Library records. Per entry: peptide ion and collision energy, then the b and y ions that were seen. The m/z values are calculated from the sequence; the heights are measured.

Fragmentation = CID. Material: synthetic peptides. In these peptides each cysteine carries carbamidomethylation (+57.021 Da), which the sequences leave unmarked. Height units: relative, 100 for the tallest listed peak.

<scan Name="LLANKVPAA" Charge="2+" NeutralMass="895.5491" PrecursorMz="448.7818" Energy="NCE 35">
<mass_to_charge>227.175 243.158 258.145 298.213 335.698 357.213 368.739 392.240 404.258 412.255 485.308 540.350 599.351 639.419 670.388 783.472 807.509</mass_to_charge>
<y>40 4 45 10 3 5 10 24 34 3 3 9 16 48 100 2 4</y>
<label>"b_2" "y_5 2+" "y_3" "b_3" "y_7 2+" "y_4" "b_7 2+" "y_8 2+" "b_8 2+" "b_4" "y_5" "b_5" "y_6" "b_6" "y_7" "y_8" "b_8"</label>
</scan>

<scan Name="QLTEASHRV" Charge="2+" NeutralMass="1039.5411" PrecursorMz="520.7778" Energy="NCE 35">
<mass_to_charge>242.150 274.187 285.161 343.198 349.683 400.206 411.246 456.749 462.238 472.240 498.278 543.277 569.315 630.309 698.358 767.368 799.406 923.469</mass_to_charge>
<y>15 12 2 4 6 17 21 10 100 23 60 4 36 2 23 3 68 1</y>
<label>"b_2" "y_2" "y_5 2+" "b_3" "y_6 2+" "y_7 2+" "y_3" "y_8 2+" "b_8 2+" "b_4" "y_4" "b_5" "y_5" "b_6" "y_6" "b_7" "y_7" "b_8"</label>
</scan>

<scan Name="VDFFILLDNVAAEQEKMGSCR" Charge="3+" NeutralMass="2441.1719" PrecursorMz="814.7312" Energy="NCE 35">
<mass_to_charge>362.171 479.203 498.223 509.239 562.745 598.263 610.244 622.324 633.782 683.316 735.408 740.338 797.851 848.492 854.393 910.935 963.519 967.477 1041.011 1114.546 1172.059 1176.630 1247.667</mass_to_charge>
<y>4 2 2 5 3 10 2 15 8 4 14 7 56 9 65 100 2 46 24 14 3 2 2</y>
<label>"b_3" "y_4" "y_8 2+" "b_4" "y_9 2+" "y_10 2+" "y_5" "b_5" "y_11 2+" "y_12 2+" "b_6" "y_13 2+" "y_14 2+" "b_7" "y_15 2+" "y_16 2+" "b_8" "y_17 2+" "y_18 2+" "y_19 2+" "y_20 2+" "b_10" "b_11"</label>
</scan>

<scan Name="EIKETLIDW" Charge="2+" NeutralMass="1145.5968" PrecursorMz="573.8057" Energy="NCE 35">
<mass_to_charge>205.097 243.134 320.124 371.229 433.208 452.742 471.761 500.271 509.284 546.292 601.319 647.340 714.403 776.383 827.487 904.477 942.514</mass_to_charge>
<y>42 4 100 2 19 2 35 4 1 19 3 3 9 4 29 9 81</y>
<label>"y_1" "b_2" "y_2" "b_3" "y_3" "y_7 2+" "b_8 2+" "b_4" "y_8 2+" "y_4" "b_5" "y_5" "b_6" "y_6" "b_7" "y_7" "b_8"</label>
</scan>

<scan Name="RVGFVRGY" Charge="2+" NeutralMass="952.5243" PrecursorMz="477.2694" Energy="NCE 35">
<mass_to_charge>182.081 239.103 256.177 313.198 349.685 358.222 386.732 395.204 399.219 460.267 494.272 559.335 641.341 698.362 772.458 797.430</mass_to_charge>
<y>39 27 4 14 15 100 21 5 2 45 5 49 29 84 29 45</y>
<label>"y_1" "y_2" "b_2" "b_3" "y_6 2+" "b_6 2+" "b_7 2+" "y_3" "y_7 2+" "b_4" "y_4" "b_5" "y_5" "y_6" "b_7" "y_7"</label>
</scan>

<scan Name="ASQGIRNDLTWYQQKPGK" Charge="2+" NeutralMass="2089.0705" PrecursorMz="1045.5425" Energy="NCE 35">
<mass_to_charge>301.187 429.282 478.251 557.341 613.342 621.815 682.354 685.399 703.347 727.385 767.376 817.426 831.405 842.411 848.462 873.968 895.453 902.479 943.979 955.496 966.508 972.490 1010.024 1034.542 1056.543 1135.589 1242.623 1248.674 1363.700 1405.686 1477.743 1533.745 1633.844 1661.803 1789.898 1803.950</mass_to_charge>
<y>8 15 2 4 8 2 2 6 2 15 8 8 17 100 25 6 21 10 21 44 21 31 6 10 38 12 94 52 4 81 6 73 10 56 98 2</y>
<label>"y_3" "y_4" "b_9 2+" "y_5" "b_6" "b_11 2+" "y_11 2+" "y_6" "b_12 2+" "b_7" "b_13 2+" "y_13 2+" "b_14 2+" "b_8" "y_7" "y_14 2+" "b_15 2+" "y_15 2+" "b_16 2+" "b_9" "y_16 2+" "b_17 2+" "y_17 2+" "y_8" "b_10" "y_9" "b_11" "y_10" "y_11" "b_12" "y_12" "b_13" "y_13" "b_14" "b_15" "y_15"</label>
</scan>

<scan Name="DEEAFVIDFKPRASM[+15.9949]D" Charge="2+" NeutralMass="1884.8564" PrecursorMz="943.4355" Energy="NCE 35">
<mass_to_charge>368.112 374.119 445.157 484.237 541.750 592.225 595.250 598.292 646.314 647.827 691.293 692.303 721.361 724.364 756.879 759.883 803.399 804.377 820.398 821.401 876.917 885.922 919.404 967.467 1066.473 1082.494 1194.568 1195.578 1291.620 1294.646 1441.714 1447.722 1512.752 1518.759</mass_to_charge>
<y>1 10 17 3 2 24 3 5 4 7 37 100 10 5 24 6 7 23 44 30 36 60 18 86 17 63 3 65 2 25 8 2 2 1</y>
<label>"y_3" "b_3" "b_4" "y_8 2+" "y_9 2+" "b_5" "y_5" "y_10 2+" "b_11 2+" "y_11 2+" "b_6" "y_6" "y_12 2+" "b_12 2+" "y_13 2+" "b_13 2+" "b_14 2+" "b_7" "y_7" "y_14 2+" "b_15 2+" "y_15 2+" "b_8" "y_8" "b_9" "y_9" "b_10" "y_10" "b_11" "y_11" "y_12" "b_12" "y_13" "b_13"</label>
</scan>

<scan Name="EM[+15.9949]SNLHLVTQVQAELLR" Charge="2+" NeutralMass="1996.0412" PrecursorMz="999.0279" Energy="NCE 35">
<mass_to_charge>401.287 530.330 591.244 601.367 703.909 728.303 729.425 760.451 828.494 841.387 860.989 934.507 940.456 956.552 1041.503 1057.600 1156.668 1169.562 1268.630 1269.753 1396.689 1406.811 1519.896 1596.769 1822.937</mass_to_charge>
<y>10 8 2 12 5 12 30 8 22 27 10 15 35 22 5 100 88 5 8 62 5 40 5 2 2</y>
<label>"y_3" "y_4" "b_5" "y_5" "y_12 2+" "b_6" "y_6" "y_13 2+" "y_7" "b_7" "y_15 2+" "y_16 2+" "b_8" "y_8" "b_9" "y_9" "y_10" "b_10" "b_11" "y_11" "b_12" "y_12" "y_13" "b_14" "b_16"</label>
</scan>

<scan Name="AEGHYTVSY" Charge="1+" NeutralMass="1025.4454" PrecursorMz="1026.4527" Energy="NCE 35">
<mass_to_charge>395.167 558.231 632.293 659.278 758.347 769.352 826.373 845.379</mass_to_charge>
<y>5 29 2 22 100 4 12 35</y>
<label>"b_4" "b_5" "y_5" "b_6" "b_7" "y_6" "y_7" "b_8"</label>
</scan>

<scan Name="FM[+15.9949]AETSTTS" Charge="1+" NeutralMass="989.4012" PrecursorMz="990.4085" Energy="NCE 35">
<mass_to_charge>295.111 366.148 495.191 496.225 596.238 625.268 683.271 696.305 784.318 843.340 885.366</mass_to_charge>
<y>3 4 19 5 28 5 19 13 32 5 100</y>
<label>"b_2" "b_3" "b_4" "y_5" "b_5" "y_6" "b_6" "y_7" "b_7" "y_8" "b_8"</label>
</scan>

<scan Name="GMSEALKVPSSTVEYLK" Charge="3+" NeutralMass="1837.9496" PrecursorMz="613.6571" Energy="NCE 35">
<mass_to_charge>189.069 276.101 359.184 376.713 405.144 408.718 420.229 423.260 457.244 476.181 500.760 512.271 544.276 552.303 561.806 589.265 594.800 625.853 644.334 651.371 682.395 708.856 717.360 752.419 782.435 790.387 816.428 825.951 839.451 846.929 926.483 1023.536</mass_to_charge>
<y>2 3 3 2 3 7 3 3 5 8 3 100 3 8 10 13 10 15 3 8 28 13 21 5 13 2 44 56 5 3 3 10</y>
<label>"b_2" "b_3" "b_7 2+" "y_6 2+" "b_4" "b_8 2+" "y_7 2+" "y_3" "b_9 2+" "b_5" "b_10 2+" "y_9 2+" "b_11 2+" "y_4" "y_10 2+" "b_6" "b_12 2+" "y_11 2+" "b_13 2+" "y_5" "y_12 2+" "b_14 2+" "b_7" "y_6" "y_14 2+" "b_15 2+" "b_8" "y_15 2+" "y_7" "b_16 2+" "y_8" "y_9"</label>
</scan>